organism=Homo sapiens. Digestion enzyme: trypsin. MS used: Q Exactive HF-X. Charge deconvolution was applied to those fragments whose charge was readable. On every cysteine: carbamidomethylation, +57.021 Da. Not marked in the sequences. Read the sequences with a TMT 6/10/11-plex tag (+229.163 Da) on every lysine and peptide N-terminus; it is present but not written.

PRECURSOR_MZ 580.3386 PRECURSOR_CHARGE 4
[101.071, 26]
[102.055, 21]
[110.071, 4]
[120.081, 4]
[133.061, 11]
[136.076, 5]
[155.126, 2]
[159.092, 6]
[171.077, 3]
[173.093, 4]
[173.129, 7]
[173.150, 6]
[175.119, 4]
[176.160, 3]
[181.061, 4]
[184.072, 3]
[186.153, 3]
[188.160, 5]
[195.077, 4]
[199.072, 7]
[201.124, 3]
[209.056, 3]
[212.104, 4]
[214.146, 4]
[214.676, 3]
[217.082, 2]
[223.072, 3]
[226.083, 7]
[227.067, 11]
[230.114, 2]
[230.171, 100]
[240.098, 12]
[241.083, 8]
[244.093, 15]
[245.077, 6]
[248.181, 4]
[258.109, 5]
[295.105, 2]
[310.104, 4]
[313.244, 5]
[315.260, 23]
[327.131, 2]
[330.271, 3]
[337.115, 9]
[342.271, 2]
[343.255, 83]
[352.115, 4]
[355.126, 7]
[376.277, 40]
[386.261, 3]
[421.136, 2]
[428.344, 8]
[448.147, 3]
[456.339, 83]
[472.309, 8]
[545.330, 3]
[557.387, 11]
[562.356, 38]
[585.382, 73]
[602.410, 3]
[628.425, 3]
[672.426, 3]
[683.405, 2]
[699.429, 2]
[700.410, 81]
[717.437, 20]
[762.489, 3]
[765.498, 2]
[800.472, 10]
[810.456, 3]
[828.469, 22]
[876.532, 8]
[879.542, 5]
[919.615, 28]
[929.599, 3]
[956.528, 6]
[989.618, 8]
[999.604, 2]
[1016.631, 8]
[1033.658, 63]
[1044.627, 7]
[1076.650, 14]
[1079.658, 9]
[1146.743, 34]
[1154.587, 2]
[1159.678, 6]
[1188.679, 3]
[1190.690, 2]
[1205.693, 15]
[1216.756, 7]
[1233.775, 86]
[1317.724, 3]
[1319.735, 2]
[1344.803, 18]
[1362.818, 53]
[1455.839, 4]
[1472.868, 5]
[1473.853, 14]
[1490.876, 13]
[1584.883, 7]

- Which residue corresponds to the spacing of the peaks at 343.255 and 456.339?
  The gap equals 113.084 and corresponds to leucine or isoleucine (L/I), which has a residue mass of 113.084.

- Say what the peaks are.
  230.17	whole tag
1233.78	y6
456.34	b2
343.26	b1
700.41	b4
585.38	b3
1033.66	y4
1362.82	y7
376.28	y1
562.36	y2
1146.74	y5
919.62	y3
101.07	Imm-Q
315.26	a1
828.47	b5
102.06	Imm-E
1344.80	y7-H2O
244.09	internal-DQ
1473.85	y8-NH3
1490.88	y8
240.10	internal-QE-H2O
227.07	internal-ED-H2O
557.39	a3
800.47	a5
428.34	a2
472.31	internal-NK
1016.63	y4-NH3
1216.76	y6-NH3
173.13	internal-SL-CO
199.07	internal-ES-H2O
1159.68	prec^2+
159.09	Imm-W
956.53	b6
245.08	internal-ED
258.11	internal-QE
1472.87	y8-H2O
810.46	b5-H2O
201.12	internal-SL
545.33	y2-NH3
672.43	internal-SLNK
230.11	internal-QE-CO
1154.59	b8-H2O
217.08	internal-ES

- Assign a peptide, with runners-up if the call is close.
  IIEDQQESLNKWK (confident)

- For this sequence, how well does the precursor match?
  The m/z calculates to 580.3385, so the error is +0.1 ppm.